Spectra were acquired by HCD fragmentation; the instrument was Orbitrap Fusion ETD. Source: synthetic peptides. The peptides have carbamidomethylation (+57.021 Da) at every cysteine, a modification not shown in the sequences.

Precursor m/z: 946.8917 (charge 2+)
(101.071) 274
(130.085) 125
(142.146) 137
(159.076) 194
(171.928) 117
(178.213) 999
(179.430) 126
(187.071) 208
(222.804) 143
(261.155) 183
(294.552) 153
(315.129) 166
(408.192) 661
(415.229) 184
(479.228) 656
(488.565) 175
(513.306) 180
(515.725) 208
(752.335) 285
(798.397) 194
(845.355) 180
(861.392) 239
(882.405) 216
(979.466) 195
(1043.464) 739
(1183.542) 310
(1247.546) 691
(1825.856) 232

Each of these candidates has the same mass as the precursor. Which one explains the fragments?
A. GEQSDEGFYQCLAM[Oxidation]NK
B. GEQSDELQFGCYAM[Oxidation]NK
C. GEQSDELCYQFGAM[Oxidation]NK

A: GEQSDEGFYQCLAM[Oxidation]NK. Matched b and y ions per candidate: 8 for A, 6 for B and 6 for C.

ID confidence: confident
What each peak is: 1043.464 (y8); 1247.546 (y10); 408.192 (y3); 479.228 (y4); 1183.542 (y10-CH4SO); 752.335 (y6); 101.071 (imm. Q); 187.071 (b2); 979.466 (y8-CH4SO); 159.076 (a2); 415.229 (y4-CH4SO); 261.155 (y2); 845.355 (y14-NH3++); 315.129 (b3); 130.085 (y1-NH3)